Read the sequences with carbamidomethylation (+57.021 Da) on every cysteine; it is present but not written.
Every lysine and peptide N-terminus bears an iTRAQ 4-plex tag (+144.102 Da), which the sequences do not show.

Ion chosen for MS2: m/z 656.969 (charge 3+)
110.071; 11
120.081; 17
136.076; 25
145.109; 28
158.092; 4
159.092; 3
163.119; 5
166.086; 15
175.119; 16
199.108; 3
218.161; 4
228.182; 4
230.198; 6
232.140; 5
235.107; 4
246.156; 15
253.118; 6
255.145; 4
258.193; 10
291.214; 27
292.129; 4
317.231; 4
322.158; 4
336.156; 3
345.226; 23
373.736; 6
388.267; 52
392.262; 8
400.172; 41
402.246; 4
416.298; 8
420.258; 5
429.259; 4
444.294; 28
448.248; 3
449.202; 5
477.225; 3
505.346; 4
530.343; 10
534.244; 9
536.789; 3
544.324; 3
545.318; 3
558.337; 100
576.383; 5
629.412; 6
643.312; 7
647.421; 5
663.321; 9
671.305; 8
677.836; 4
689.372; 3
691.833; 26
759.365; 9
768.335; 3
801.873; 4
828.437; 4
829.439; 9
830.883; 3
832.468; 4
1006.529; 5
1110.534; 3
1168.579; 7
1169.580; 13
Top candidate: SNSGPYR[Dimethyl]GGYGGGYGGGSF
Match probability: 30%
Precursor neutral mass: 1967.885 Da
Peaks accounted for: 145.109 (cleaved tag) | 691.833 (b13++) | 136.076 (imm. Y) | 120.081 (imm. F) | 166.086 (y1) | 663.321 (b12++) | 253.118 (y2) | 232.140 (b1) | 292.129 (y3-H2O) | 235.107 (y2-H2O) | 801.873 (b15++)

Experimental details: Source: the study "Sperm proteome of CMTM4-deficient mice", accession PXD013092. The sample was prepared from Mus musculus. Recorded for this sample: material: sperm; itraq mix: Cmtm4 knockout and wild type. The proteins underwent trypsin digestion. Which instrument? Q Exactive.